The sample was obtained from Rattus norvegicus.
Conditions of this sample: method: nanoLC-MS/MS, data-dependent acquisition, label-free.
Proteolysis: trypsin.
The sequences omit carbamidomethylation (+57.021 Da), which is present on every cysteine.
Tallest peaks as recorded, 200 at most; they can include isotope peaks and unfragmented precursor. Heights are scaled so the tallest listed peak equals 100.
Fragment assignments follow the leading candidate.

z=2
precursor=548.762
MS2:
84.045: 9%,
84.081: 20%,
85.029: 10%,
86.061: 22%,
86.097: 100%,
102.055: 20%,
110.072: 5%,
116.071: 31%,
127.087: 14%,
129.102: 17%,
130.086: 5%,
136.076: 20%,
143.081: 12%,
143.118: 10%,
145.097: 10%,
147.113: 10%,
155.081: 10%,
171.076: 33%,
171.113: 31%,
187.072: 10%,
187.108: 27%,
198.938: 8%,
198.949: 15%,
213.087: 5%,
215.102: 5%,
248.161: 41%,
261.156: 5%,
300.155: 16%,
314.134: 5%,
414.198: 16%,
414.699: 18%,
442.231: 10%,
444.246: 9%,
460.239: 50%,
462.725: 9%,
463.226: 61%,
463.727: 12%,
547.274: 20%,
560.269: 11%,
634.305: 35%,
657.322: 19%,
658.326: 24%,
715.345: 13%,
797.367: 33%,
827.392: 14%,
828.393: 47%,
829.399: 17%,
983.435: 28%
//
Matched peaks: 147.113 y1 +K, 248.161 y2 +T, 460.239 y4 +PD, 634.305 y6 +SS, 797.367 y7 +Y, 983.435 y9 +GQ[Deamidated], 171.113 b2 +LG, 300.155 b3 +Q[Deamidated], 129.102 y1-18, 130.086 y1-17, 442.231 y4-18, 143.118 a2, 187.072 internal-GQ[Deamidated], 213.087 internal-PD, 314.134 internal-PDT, 84.081 imm. K-17, 86.097 imm. L/I, 136.076 imm. Y
Best match: LGQ[Deamidated]YSSPDTK
Match confidence: 99%
Mods: deamidation on Q3; Molecular formula: C47H73N11O19; Calculated monoisotopic mass: 1095.5084 Da; Cleavages seen: 7 of 9; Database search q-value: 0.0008; Residues the ladder does not order: P7-D8